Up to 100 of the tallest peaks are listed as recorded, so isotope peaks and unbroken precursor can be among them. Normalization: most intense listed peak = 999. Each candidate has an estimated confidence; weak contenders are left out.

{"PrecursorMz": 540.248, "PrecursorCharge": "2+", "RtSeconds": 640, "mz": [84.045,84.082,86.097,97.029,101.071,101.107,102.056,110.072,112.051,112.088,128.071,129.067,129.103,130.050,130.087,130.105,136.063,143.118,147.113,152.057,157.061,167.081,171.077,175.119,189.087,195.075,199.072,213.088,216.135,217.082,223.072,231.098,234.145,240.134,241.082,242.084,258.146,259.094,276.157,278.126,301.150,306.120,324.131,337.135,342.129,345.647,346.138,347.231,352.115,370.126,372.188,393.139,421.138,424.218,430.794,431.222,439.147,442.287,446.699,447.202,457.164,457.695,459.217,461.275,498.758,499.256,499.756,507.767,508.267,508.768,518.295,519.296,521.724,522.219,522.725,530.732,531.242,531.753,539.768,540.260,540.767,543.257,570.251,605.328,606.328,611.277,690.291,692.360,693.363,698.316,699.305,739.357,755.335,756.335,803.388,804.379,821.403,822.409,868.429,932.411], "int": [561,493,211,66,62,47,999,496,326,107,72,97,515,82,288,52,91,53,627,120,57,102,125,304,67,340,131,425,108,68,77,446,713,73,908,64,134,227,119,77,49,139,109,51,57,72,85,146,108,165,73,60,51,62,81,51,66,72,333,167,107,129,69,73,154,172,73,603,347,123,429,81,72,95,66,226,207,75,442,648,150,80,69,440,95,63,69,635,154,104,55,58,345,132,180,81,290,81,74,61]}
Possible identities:
#1 EEESSGNISK (99%)
Mods: none | Theoretical neutral mass: 1078.4778 Da | Protein match: E3 ubiquitin-protein ligase RBBP6 (RBBP6, Q7Z6E9) | Organism: Homo sapiens
Explained peaks:
84.05,immonium E-H2O
84.08,immonium K-NH3
86.10,immonium L/I
101.11,immonium K
102.06,a1
129.10,y1-H2O
130.09,y1-NH3
130.11,y1-H2O isotope
147.11,y1
189.09,internal-ES-CO
199.07,internal-ES-H2O
216.14,y2-H2O
217.08,internal-ES
231.10,a2
234.15,y2
241.08,b2-H2O
242.08,b2-H2O isotope
259.09,b2
346.14,internal-SSGN
347.23,y3
370.13,b3-H2O
372.19,internal-SGNI
461.28,y4
518.30,y5
519.30,y5 isotope
531.24,precursor-H2O++
605.33,y6
606.33,y6 isotope
692.36,y7
693.36,y7 isotope
803.39,y8-H2O
804.38,y8-NH3
821.40,y8
822.41,y8 isotope

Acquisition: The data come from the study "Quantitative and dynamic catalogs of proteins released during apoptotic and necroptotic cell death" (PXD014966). Species of origin: Homo sapiens. The study maps proteins released by human myeloid cells undergoing TNF-induced apoptosis or necroptosis using label-free proteomics in time-course experiments. These runs are total proteomes of cells treated with vehicle, a caspase inhibitor, or TNF plus a SMAC mimetic for 1 to 7 hours. Sample details: time: 3 h; method: label-free. Digestion of the proteins employed trypsin. Which fragmentation method? HCD.